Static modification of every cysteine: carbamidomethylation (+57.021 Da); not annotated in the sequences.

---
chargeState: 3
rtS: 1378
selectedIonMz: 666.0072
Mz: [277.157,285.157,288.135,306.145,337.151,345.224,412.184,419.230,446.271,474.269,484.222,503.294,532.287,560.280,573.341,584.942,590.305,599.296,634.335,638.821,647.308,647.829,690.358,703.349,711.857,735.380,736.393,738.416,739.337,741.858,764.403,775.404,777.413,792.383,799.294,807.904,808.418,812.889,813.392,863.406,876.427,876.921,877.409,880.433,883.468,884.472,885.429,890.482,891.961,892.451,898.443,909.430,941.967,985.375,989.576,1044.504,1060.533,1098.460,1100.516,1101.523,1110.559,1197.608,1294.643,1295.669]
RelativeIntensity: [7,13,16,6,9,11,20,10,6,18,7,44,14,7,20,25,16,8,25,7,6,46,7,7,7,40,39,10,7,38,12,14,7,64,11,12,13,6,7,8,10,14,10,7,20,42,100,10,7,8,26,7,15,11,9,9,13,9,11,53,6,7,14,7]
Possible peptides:
1. ILWTGMPHGLDKDQTQR	secure, 99%
Mods: none | Elemental formula: C87H138N26O26S | Calculated monoisotopic mass: 1994.9996 Da | Share of listed intensity explained: 36% | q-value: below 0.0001 | Residues whose order the peaks leave open: G5-M6, G9-D11, Q14-R17
Assignments: {"y15++": 885.429, "y14++": 792.383, "y11++": 647.829, "y13++": 741.858, "y10-H2O++": 590.305, "y16++": 941.967, "y11": 1294.643, "y15-NH3++": 876.921, "y4": 532.287, "y6": 775.404, "y9": 1060.533, "y15-H2O++": 876.427, "y10++": 599.296, "y11-H2O++": 638.821, "y10": 1197.608, "y5": 647.308}
Probably co-isolated: EVGCFYVEVAR, 2+, precursor 664.82. Ions: y3 345.224, y4 474.269, y6 736.393, y7 883.468, y9 1100.516

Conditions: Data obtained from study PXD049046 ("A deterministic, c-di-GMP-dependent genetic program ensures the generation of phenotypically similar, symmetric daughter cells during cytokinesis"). Species sampled: Myxococcus xanthus. Conditions of this sample: material: cells; treatment: biotin 100 µM and cephalexin 35 µg/ml; time: 4 h; medium: 1% CTT liquid medium; extract: streptavidin enrichment of biotinylated proteins, on-bead tryptic digest. Peptides were produced with trypsin as the protease. Instrument: Orbitrap Exploris 480; fragmentation: HCD.